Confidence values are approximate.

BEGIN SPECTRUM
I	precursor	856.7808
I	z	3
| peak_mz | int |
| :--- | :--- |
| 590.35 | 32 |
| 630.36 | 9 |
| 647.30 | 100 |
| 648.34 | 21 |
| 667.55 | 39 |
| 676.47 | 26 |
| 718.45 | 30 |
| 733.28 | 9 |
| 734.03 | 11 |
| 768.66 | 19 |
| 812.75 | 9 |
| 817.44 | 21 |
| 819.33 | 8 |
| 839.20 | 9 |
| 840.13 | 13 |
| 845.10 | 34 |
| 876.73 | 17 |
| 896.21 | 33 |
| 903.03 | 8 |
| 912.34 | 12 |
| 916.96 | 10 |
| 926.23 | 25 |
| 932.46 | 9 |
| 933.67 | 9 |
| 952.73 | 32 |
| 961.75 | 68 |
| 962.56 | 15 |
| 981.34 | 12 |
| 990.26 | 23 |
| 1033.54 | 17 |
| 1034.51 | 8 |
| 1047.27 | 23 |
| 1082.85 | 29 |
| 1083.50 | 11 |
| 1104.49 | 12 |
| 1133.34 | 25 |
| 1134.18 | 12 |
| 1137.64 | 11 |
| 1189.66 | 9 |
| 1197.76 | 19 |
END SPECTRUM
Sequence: AIQTTVHTDAVTIIATDVAGNATER (confidence 99%)
Chemical formula: C108H182N32O40
Calculated monoisotopic mass: 2567.3191 Da
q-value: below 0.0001
Residues the ladder does not order: A1-V11, T12-I13
Annotation: y6 = 647.30 | b19++ = 961.75 | b13-H2O++ = 667.55 | y5 = 590.35 | b19-H2O++ = 952.73 | y7 = 718.45 | b22++ = 1082.85 | b13++ = 676.47 | b23++ = 1133.34 | b18++ = 926.23 | b20++ = 990.26 | b21++ = 1047.27 | y8 = 817.44 | y6 M+1 = 648.34 | b24++ = 1197.76 | b15++ = 768.66 | b17++ = 876.73 | y10 = 1033.54 | y11 = 1104.49 | b11 = 1137.64 | b14++ = 733.28 | y9 = 932.46 | y6-NH3 = 630.36 | y10 M+1 = 1034.51 | b16++ = 819.33

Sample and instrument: The study's record names Bathymodiolus thermophilus and Bathymodiolus azoricus. Sample details: material: gill tissue. Digest: trypsin. Low-resolution MS/MS; allow 0.5 m/z on fragment masses.